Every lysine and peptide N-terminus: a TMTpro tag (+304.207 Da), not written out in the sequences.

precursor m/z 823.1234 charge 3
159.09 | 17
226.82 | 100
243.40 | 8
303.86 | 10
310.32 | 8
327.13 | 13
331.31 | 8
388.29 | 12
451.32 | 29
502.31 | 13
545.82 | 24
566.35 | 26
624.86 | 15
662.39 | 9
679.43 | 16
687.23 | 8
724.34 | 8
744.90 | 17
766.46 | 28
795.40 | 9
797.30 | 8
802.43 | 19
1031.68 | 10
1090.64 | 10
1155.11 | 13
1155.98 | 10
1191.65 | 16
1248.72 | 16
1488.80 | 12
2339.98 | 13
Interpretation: RFAPLNSWPDNVSLDK - very high, 99%
Molecular formula: C100[13C]14H177N25[15N]4O31; Calculated monoisotopic mass: 2466.3516 Da; Intensity explained: 46%; Backbone bonds with an ion: 8 of 15; Neutral mass: 2466.348 Da; Order not fixed by the main ion series: R1-A3, P4-N6, P9-D10, N11-V12, S13-L14
Annotation:
m/z 159.09: immonium W
m/z 327.13: internal-PDN
m/z 451.32: y1
m/z 502.31: b6++
m/z 545.82: b7++
m/z 566.35: y2
m/z 662.39: b3-NH3
m/z 679.43: b3
m/z 744.90: b10++
m/z 766.46: y4
m/z 1090.64: b7
m/z 1191.65: y8
m/z 1488.80: b10

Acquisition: Enzymatic digestion was performed using trypsin. Analysis was carried out on Orbitrap Fusion Lumos.